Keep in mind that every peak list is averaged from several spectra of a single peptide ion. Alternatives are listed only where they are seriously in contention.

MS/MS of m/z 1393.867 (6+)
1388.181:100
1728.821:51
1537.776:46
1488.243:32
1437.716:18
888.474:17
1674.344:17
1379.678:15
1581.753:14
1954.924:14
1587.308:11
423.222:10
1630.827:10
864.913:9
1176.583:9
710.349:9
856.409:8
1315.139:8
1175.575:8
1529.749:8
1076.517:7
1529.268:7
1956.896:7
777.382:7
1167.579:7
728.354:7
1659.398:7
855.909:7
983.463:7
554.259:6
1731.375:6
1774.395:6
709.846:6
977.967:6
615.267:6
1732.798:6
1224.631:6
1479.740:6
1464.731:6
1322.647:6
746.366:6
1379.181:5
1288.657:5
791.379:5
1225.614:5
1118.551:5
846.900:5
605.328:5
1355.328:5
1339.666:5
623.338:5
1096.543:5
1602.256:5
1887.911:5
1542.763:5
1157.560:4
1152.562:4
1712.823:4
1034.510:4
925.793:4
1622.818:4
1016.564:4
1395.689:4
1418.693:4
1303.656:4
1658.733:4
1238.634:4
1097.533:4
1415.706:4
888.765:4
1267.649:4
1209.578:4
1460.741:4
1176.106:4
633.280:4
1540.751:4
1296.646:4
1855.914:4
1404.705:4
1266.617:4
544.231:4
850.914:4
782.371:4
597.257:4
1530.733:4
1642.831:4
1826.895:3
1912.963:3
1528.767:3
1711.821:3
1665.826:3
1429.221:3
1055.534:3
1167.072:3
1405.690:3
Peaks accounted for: y8 (888.474), y9 +K (1016.564), y11(3+) +NH (423.222), y20(2+) (1152.562), y24(2+) (1339.666), y25(2+) +P (1388.181), y25(3+) (925.793), y26(2+) +V (1437.716), y27(2+) +T (1488.243), y28(2+) +V (1537.776), y29(2+) +V (1587.308), y30(2+) +S (1630.827), y31(2+) +S (1674.344), y34(2+) +YSL (1855.914), b8 (633.280), b9 +L (746.366), b12 +GC[+57.0215]L (1076.517), b13 +V (1175.575), b14 +K (1303.656), b15 +D (1418.693), b15(2+) (709.846), b16 +Y (1581.753), b16(2+) (791.379), b17 +F (1728.821), b17(2+) (864.913), b19 +PE (1954.924), b19(2+) (977.967), y14-18 (1622.818), y25-18(2+) (1379.181), y25-17(2+) (1379.678), y26-17(2+) (1429.221), y27-17(2+) (1479.740), y28-18(2+) (1528.767), y28-17(2+) (1529.268), y31-17(2+) (1665.826), b7-18 (544.231), b8-18 (615.267), b9-18 (728.354), b13-18 (1157.560), b16-18(2+) (782.371), b17-18(2+) (855.909), b17-17(2+) (856.409), b23-18(2+) (1167.072), b23-17(2+) (1167.579), KDYF internal (554.259), PEPVTV internal (623.338), b15(2+) M+1 (710.349), b13 M+1 (1176.583), y28-17(2+) M+1 (1529.749)
Interpretation: STSGGTAALGC[+57.0215]LVKDYFPEPVTVSWNSGALTSGVHTFPAVLQSSGLYSLSSVVTVPSSSLGTQTYIC[+57.0215]NVNHKPSNTKVDK
ID confidence: probable, 90%
Alternatives: none
PTMs: carbamidomethylation on C11 and carbamidomethylation on C67
Formula: C368H579N97O121S2
Monoisotopic mass: 8357.1577 Da
Cleavages seen: 22 of 79
Order taken from the database: S1-A8, G10-L12, P18-E19, P20-L46, Y47-L49, S57-L60, G61-V69, N70-H71, P73-K80

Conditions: Fragmentation by HCD.